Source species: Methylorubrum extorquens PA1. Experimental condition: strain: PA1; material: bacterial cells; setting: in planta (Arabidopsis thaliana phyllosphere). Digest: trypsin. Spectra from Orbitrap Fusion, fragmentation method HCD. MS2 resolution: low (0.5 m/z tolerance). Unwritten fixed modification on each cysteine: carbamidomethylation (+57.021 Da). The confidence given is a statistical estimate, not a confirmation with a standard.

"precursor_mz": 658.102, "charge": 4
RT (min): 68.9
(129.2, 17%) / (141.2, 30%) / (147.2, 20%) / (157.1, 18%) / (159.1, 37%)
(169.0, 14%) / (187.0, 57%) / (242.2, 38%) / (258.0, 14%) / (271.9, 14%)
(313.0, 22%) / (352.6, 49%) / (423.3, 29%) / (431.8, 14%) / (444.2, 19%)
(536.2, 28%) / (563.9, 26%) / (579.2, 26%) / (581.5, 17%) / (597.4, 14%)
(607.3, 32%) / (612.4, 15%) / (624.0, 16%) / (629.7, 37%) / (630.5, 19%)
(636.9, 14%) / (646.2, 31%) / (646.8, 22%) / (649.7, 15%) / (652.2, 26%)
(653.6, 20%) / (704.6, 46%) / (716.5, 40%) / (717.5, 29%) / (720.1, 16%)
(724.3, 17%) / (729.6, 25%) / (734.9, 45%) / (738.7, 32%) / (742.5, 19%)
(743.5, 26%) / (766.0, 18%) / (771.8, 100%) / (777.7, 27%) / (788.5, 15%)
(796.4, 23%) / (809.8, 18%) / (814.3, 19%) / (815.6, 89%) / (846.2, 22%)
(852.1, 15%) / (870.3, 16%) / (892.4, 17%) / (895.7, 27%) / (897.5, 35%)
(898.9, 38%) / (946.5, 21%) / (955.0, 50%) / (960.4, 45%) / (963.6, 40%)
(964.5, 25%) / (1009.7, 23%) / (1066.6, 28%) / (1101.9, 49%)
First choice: GELQALVEKDDLRGVTSNPAIFEK (almost certain, 99%)
Modified residues: none
Chemical formula: C115H189N31O39
Intensity explained: 37%
Backbone bonds with an ion: 12 of 23
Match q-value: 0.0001
Protein: Transaldolase (tal, A0AAX3WE21)
Precursor neutral mass: 2628.379 Da
Order not fixed by the main ion series: G1-E2, A5-L6, K9-D11, L12-N18, F22-E23
Fragment matches: 147.2 y1+, 423.3 y3+, 536.2 y4+, 607.3 y5+, 704.6 y6+, 352.6 y6++, 716.5 y13++, 895.7 y16++, 960.4 y17++, 1009.7 y18++, 1101.9 y20++, 777.7 y21+++, 187.0 b2+, 612.4 b6+, 963.6 b18++, 169.0 b2-H2O+, 897.5 b17-H2O++, 159.1 a2+, 1066.6 b10-NH3+ or y19++, 653.6 precursor-H2O++++